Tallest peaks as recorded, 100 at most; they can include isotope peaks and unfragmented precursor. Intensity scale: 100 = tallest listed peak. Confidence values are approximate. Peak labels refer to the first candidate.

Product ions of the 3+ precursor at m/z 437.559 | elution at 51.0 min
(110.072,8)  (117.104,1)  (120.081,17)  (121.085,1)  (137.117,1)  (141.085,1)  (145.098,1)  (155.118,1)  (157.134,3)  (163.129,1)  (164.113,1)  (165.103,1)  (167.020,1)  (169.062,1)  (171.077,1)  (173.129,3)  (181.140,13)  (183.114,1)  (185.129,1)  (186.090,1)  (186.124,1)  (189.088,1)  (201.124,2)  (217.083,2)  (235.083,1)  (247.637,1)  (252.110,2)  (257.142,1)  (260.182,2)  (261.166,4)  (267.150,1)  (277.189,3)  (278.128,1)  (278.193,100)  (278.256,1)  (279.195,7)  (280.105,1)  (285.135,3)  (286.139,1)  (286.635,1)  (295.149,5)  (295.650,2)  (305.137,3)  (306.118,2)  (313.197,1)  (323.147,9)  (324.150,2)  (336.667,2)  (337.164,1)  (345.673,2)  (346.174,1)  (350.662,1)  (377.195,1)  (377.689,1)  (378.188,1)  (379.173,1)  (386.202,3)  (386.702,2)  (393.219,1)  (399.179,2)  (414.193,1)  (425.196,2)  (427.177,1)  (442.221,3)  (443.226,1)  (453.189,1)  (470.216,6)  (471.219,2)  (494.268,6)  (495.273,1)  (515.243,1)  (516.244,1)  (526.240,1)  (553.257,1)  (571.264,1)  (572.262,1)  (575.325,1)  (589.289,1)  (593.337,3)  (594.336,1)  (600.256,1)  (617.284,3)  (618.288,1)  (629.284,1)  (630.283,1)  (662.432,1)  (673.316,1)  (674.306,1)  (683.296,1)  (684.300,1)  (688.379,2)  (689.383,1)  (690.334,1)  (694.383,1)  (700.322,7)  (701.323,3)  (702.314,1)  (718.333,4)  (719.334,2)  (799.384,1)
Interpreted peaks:
- imm. H, 110.07
- imm. F, 120.08
- imm. F isotope, 121.09
- y1-H2O, 163.13
- y1-NH3, 164.11
- b2-NH3, 169.06
- internal TV-CO, 173.13
- y1, 181.14
- internal TV-H2O, 183.11
- b2, 186.09
- internal TD-CO, 189.09
- internal TV, 201.12
- internal TD, 217.08
- y4++, 247.64
- internal NH, 252.11
- internal HF-CO, 257.14
- y2-H2O, 260.18
- y2-NH3, 261.17
- y2, 278.19
- y2 isotope, 279.20
- internal HF, 285.14
- internal HF isotope, 286.14
- a3, 295.15
- b3-H2O, 305.14
- b3-NH3, 306.12
- b3, 323.15
- b3 isotope, 324.15
- b6-H2O++, 350.66
- y3, 393.22
- internal NHF, 399.18
- a4, 442.22
- a4 isotope, 443.23
- b4-NH3, 453.19
- b4, 470.22
- b4 isotope, 471.22
- y4, 494.27
- y4 isotope, 495.27
- y5-H2O, 575.33
- a5, 589.29
- y5, 593.34
- y5 isotope, 594.34
- b5-NH3, 600.26
- b5, 617.28
- b5 isotope, 618.29
- a6, 690.33
- y6, 694.38
- b6-H2O, 700.32
- b6-H2O isotope, 701.32
- b6, 718.33
- b6 isotope, 719.33
- b7-H2O, 799.38
Candidate: ANHFFTVTDPR(+6.02)
Confidence in the match: 99%
PTMs: a heavy SILAC label on R11
Monoisotopic mass: 1309.6511 Da
Cleavages seen: 9 of 10
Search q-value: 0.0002
Precursor neutral mass: 1309.655 Da
Residues the ladder does not order: A1-N2

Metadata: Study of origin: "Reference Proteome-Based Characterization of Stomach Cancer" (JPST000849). Derived from Homo sapiens. Recorded for this sample: strain: SNU-16; material: cells; health: stomach cancer; fraction: fraction 6. Enzyme used for proteolysis: trypsin. Mass spectrometer Q Exactive, fragmentation HCD.